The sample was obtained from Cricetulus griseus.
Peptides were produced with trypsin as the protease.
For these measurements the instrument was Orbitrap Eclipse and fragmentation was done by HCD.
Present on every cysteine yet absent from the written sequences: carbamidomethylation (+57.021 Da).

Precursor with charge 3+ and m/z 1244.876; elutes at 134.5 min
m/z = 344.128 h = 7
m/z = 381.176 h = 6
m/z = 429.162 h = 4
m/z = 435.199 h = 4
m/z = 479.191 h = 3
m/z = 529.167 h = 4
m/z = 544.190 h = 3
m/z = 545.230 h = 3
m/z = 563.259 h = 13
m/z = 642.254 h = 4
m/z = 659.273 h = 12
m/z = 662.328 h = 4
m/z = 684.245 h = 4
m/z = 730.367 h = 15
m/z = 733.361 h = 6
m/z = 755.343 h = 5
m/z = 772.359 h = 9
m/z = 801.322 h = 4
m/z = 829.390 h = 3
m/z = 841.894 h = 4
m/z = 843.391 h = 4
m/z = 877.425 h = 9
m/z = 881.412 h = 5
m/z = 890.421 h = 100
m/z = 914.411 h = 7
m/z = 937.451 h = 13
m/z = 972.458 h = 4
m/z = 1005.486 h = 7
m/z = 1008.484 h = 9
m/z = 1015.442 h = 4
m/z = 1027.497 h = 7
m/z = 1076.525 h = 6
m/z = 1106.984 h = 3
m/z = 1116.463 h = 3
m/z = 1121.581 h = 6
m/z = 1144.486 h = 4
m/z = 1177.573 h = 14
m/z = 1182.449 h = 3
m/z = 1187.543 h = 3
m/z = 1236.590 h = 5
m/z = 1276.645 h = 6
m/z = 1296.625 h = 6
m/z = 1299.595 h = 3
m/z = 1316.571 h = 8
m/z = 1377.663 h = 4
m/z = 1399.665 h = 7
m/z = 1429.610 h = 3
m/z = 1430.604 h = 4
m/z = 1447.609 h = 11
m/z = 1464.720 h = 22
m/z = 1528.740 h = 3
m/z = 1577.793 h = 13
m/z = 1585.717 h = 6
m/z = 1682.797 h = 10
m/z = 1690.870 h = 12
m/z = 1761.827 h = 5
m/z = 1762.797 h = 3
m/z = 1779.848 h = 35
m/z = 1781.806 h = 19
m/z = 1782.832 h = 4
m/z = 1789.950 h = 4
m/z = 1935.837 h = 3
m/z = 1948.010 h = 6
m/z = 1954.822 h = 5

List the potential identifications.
{"QADCALLGGETAEMPDMYPPGEYDLAGFAVGAMER": "99%"}

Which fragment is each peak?
435.20 = y3; 563.26 = y5; 662.33 = y6; 733.36 = y7; 937.45 = y9; 1008.48 = y10; 1121.58 = y11; 1236.59 = y12; 1399.67 = y13; 1528.74 = y14; 1585.72 = y15; 1682.80 = y16; 841.89 = y16++; 1779.85 = y17; 890.42 = y17++; 659.27 = b6; 772.36 = b7; 829.39 = b8; 1015.44 = b10; 1187.54 = b12; 1316.57 = b13; 1447.61 = b14; 1761.83 = y17-H2O; 1762.80 = y17-NH3; 881.41 = y17-H2O++; 529.17 = b5-NH3; 642.25 = b6-NH3; 755.34 = b7-NH3; 1429.61 = b14-H2O; 1430.60 = b14-NH3; 344.13 = int(MPD); 381.18 = int(PPGE)